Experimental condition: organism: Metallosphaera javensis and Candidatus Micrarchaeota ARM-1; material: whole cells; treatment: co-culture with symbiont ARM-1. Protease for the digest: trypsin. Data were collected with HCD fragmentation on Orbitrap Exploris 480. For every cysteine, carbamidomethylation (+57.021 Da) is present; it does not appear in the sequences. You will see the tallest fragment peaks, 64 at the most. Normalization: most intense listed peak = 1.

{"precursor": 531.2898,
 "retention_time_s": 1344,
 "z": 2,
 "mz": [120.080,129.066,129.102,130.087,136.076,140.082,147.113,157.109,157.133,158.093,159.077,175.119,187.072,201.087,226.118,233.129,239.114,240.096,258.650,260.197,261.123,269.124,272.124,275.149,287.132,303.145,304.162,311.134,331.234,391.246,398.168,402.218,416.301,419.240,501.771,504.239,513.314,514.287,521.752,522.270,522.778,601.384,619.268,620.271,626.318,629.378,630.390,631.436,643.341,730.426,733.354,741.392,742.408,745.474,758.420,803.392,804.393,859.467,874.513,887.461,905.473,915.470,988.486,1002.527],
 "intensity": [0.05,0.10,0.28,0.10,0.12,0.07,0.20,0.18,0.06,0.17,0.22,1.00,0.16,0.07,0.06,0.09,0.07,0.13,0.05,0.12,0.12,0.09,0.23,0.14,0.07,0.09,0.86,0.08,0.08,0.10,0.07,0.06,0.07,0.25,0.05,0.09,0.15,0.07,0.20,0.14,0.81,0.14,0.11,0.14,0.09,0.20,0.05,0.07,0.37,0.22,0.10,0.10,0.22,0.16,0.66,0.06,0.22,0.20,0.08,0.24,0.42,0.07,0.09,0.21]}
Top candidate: RYVPIEER
ID confidence: very strong, 99%
Mods: none; Calculated monoisotopic mass: 1060.5665 Da; Matched intensity: 58%; Bond coverage: 7 of 7; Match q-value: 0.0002; Neutral mass: 1060.565 Da
Peak assignments: 136.076 immonium Y, 157.109 y1-H2O, 158.093 y1-NH3, 175.119 y1, 258.650 b4++, 287.132 y2-NH3, 303.145 b2-NH3, 304.162 y2, 391.246 a3, 402.218 b3-NH3, 419.240 b3, 522.778 precursor-NH3++, 601.384 a5, 626.318 y5-NH3, 629.378 b5, 643.341 y5, 730.426 a6, 741.392 b6-NH3, 742.408 y6, 758.420 b6, 859.467 a7, 887.461 b7, 905.473 y7